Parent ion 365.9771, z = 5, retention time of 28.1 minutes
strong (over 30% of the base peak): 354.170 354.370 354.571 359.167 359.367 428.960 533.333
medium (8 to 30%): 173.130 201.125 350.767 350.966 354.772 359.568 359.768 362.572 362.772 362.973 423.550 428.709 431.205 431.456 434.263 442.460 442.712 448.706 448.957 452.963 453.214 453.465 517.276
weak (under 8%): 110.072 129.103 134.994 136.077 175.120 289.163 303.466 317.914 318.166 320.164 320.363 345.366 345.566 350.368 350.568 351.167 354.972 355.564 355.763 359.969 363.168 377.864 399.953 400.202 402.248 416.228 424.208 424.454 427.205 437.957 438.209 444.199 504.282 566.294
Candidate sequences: {"NDRGDHYHWKDLNR": "90%"}
Mods: none | Chemical formula: C78H112N28O24 | Theoretical neutral mass: 1824.8404 Da | Mass error: +4.7 ppm | Backbone bonds with an ion: 8 of 13 | Protein: EF-hand domain-containing protein 1 (EFHC1, Q5JVL4) | Neutral mass: 1824.849 Da | Order not shown by the fragments: N1-D2, R3-D5, Y7-H8, W9-K10
Fragment ions: 175.120 (y1); 289.163 (y2); 402.248 (y3); 517.276 (y4); 416.228 (y6^2); 566.294 (y8^2); 377.864 (y8^3); 423.550 (y9^3); 320.164 (y12^5); 362.572 (prec-NH3^5); 110.072 (immonium H); 136.077 (immonium Y); 320.363 (y12^5+i); 362.772 (prec-NH3^5+i); 362.973 (prec-NH3^5+2i)

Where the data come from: Organism: Homo sapiens. Protease used: trypsin. Frag. method: HCD.